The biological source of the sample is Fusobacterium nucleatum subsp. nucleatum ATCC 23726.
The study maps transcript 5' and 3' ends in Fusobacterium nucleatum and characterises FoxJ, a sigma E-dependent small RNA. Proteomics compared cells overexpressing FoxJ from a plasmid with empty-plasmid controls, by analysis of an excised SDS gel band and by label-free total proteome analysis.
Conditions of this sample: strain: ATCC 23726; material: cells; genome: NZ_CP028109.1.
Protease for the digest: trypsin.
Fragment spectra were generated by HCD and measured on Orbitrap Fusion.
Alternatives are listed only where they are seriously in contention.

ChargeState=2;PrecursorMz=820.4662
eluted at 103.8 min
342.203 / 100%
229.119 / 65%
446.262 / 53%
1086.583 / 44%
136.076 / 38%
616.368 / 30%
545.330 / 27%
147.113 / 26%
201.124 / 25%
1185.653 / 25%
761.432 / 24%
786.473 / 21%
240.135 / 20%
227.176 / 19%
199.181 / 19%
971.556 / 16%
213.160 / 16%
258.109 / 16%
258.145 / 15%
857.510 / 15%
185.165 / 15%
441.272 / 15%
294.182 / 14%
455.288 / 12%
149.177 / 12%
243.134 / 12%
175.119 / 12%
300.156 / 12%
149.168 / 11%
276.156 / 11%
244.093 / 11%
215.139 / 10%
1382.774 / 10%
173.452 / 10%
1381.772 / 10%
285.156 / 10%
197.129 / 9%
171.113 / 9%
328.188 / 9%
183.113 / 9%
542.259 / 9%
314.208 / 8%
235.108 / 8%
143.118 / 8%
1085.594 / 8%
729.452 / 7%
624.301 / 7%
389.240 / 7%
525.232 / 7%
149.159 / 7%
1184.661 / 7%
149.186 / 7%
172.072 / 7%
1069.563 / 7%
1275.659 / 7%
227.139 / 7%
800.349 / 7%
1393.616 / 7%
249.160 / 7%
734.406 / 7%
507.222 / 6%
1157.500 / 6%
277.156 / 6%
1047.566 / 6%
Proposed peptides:
1. IDILVN[Deamidated]NAGLAVGLEK (good, 95%)
Modifications: deamidation on N6
Calculated monoisotopic mass: 1638.9192 Da
Precursor error: -0.8 ppm
Matched intensity: 66%
Cleavages seen: 14 of 15
Source protein: Oxidoreductase, short chain dehydrogenase/reductase family protein (sdh2, D5RB91)
Residues: 87-102
Neutral mass: 1638.918 Da
Order taken from the database: I1-D2
Fragment assignments: [(147.113, "y1+"), (276.156, "y2+"), (389.240, "y3+"), (446.262, "y4+"), (545.330, "y5+"), (616.368, "y6+"), (729.452, "y7+"), (786.473, "y8+"), (857.510, "y9+"), (971.556, "y10+"), (1086.583, "y11+"), (1185.653, "y12+"), (229.119, "b2+"), (342.203, "b3+"), (455.288, "b4+"), (258.145, "y2-H2O+"), (1069.563, "y11-NH3+"), (201.124, "a2+"), (314.208, "a3+"), (143.118, "int(GL-CO)"), (171.113, "int(GL)"), (185.165, "int(LV-CO)"), (199.181, "int(IL-CO)"), (213.160, "int(LV)"), (215.139, "int(LE-CO)"), (227.176, "int(IL)"), (243.134, "int(LE)"), (300.156, "int(GLE)"), (328.188, "int(LVN[Deamidated])"), (441.272, "int(DILV)")]